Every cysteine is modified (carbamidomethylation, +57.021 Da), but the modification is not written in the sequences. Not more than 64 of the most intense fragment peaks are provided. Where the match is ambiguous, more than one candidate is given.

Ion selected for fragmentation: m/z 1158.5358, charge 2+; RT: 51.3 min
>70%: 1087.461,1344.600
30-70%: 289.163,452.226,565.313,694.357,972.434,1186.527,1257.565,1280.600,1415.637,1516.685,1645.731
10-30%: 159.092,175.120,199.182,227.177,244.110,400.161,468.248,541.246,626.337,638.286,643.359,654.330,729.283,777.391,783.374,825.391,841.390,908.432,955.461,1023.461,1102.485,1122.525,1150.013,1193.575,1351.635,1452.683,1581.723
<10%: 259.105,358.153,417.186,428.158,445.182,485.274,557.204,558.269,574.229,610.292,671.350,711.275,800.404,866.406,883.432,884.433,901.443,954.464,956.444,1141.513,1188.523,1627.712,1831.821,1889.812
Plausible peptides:
#1 LLSNGWETASAVDMM[Oxidation]ELYNR (60%)
#2 LLSNGWETASAVDM[Oxidation]MELYNR (40%)
Same sequence; the site is what is uncertain.
Neutral mass: 2315.057 Da
Ions assigned, taking the likeliest candidate: y11 = 1344.600, y8 = 1087.461, y13 = 1516.685, y12 = 1415.637, y3 = 452.226, y9 = 1186.527, y10 = 1257.565, y11-CH4SO = 1280.600, y14 = 1645.731, y4 = 565.313, y7 = 972.434, y2 = 289.163, y5 = 694.357, y13-CH4SO = 1452.683, y8-CH4SO = 1023.461, y14-CH4SO = 1581.723, y7-CH4SO = 908.432, a2 = 199.182, y6 = 841.390, y12-CH4SO = 1351.635, y9-CH4SO = 1122.525, b2 = 227.177, y10-CH4SO = 1193.575, b6-NH3 = 654.330, y1 = 175.120, W immonium = 159.092, b5-NH3 = 468.248, a6 = 643.359, b9-NH3 = 955.461, int GW = 244.110, y6-CH4SO = 777.391, b7-NH3 = 783.374, b7 = 800.404, y15 = 1831.821, int NGW = 358.153, b6 = 671.350, b9-H2O = 954.464, int AVDM = 417.186, int SNG = 259.105, y14-H2O = 1627.712, b8-H2O = 883.432, b5 = 485.274, b8 = 901.443

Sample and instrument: Sample species: Homo sapiens. Enzymatic digestion was performed using trypsin. Precursors were fragmented using HCD.